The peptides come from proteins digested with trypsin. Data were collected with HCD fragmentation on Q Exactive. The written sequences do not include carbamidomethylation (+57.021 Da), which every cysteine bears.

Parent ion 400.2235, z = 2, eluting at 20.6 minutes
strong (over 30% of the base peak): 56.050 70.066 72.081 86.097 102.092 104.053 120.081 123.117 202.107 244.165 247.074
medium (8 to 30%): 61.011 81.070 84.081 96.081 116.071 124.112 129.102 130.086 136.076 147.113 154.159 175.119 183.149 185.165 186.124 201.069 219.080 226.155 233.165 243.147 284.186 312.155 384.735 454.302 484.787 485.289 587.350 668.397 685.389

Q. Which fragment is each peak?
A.
147.113,y1
244.165,y2
454.302,y4
668.397,y6
247.074,b2
129.102,y1-H2O
130.086,y1-NH3
226.155,y2-H2O
219.080,a2
312.155,internal DVP
70.066,immonium P
72.081,immonium V
84.081,immonium K-NH3
86.097,immonium L/I
104.053,immonium M

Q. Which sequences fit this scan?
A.
- MDVPLPK [0.99]

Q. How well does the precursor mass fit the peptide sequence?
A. Since the calculated m/z is 400.2228, the error works out to +1.9 ppm.